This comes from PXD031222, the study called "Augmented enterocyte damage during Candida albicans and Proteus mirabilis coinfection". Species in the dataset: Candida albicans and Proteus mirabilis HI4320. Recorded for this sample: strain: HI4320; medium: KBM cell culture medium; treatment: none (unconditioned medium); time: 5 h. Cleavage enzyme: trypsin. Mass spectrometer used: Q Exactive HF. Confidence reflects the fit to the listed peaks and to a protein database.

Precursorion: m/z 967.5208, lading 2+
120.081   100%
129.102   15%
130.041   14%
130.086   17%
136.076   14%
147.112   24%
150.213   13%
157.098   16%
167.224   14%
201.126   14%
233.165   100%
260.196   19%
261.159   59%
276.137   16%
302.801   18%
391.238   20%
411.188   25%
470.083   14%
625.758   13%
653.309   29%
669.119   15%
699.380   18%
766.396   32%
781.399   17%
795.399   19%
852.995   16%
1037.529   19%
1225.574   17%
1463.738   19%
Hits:
1. FILPPSEIELFQEMIK (fairly high, 90%)
Formula: C92H144N18O25S; Mass error: -0.0 ppm; Bonds covered: 7 of 15; Neutral mass: 1933.027 Da; Stretches of unproven order: F1-I2, L3-P4, P5-I8, E9-L10, F11-E13
Annotated peaks:
120.081   100% imm. F
129.102   15% y1-H2O
130.041   14% n/a
130.086   17% y1-NH3
136.076   14% n/a
147.112   24% y1
150.213   13% n/a
157.098   16% n/a
167.224   14% n/a
201.126   14% n/a
233.165   100% a2
260.196   19% y2
261.159   59% b2
276.137   16% n/a
302.801   18% n/a
391.238   20% y3
411.188   25% internal PPSE
470.083   14% n/a
625.758   13% n/a
653.309   29% internal PPSEIE
669.119   15% n/a
699.380   18% n/a
766.396   32% n/a
781.399   17% n/a
795.399   19% y6
852.995   16% n/a
1037.529   19% y8
1225.574   17% n/a
1463.738   19% y12